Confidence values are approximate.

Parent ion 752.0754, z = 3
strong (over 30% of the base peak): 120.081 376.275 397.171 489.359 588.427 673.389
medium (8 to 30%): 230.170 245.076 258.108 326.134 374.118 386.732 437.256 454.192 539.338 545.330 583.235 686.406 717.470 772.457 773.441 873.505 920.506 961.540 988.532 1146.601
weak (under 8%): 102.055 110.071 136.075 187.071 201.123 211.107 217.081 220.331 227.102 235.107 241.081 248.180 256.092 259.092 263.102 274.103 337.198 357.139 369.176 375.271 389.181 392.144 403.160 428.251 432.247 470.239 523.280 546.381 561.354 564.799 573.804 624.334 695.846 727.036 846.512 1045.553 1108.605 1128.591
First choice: [+229.1629]-MALQVTDGTFDEEVLK[+229.1629]
Assignment confidence: 99%
Modifications: a TMT 6/10/11-plex tag on the N-terminus and a TMT 6/10/11-plex tag on K16 | Molecular formula: C94[13C]8H166N20[15N]2O32S | Monoisotopic mass: 2253.1968 Da | Bonds covered: 14 of 15 | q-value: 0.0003 | From protein: Thioredoxin (trxA, A0A6P1ZII2) | Species: Oceanidesulfovibrio marinus | Residues the ladder does not order: M1-A2
Explained peaks: 102.055 is immonium E, 120.081 is immonium F, 201.123 is internal VT, 217.081 is internal TD, 230.170 is tag ion, 235.107 is internal FD-CO, 241.081 is internal EE-H2O, 245.076 is internal DE, 256.092 is internal TDG-H2O, 259.092 is internal EE, 263.102 is internal FD, 274.103 is internal TDG, 374.118 is internal DEE, 376.275 is y1, 392.144 is internal FDE, 432.247 is b2, 489.359 is y2, 545.330 is b3, 588.427 is y3, 673.389 is b4, 717.470 is y4, 772.457 is b5, 846.512 is y5, 873.505 is b6, 961.540 is y6, 988.532 is b7, 1045.553 is b8, 1108.605 is y7, 1128.591 is b9-H2O, 1146.601 is b9

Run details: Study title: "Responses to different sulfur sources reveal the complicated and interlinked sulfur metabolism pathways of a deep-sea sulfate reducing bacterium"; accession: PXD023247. Taxonomy: Oceanidesulfovibrio marinus. Conditions of this sample: run type: fraction series; strain: CS1; material: cells. The peptides come from proteins digested with trypsin. Acquisition: HCD on Q Exactive Plus.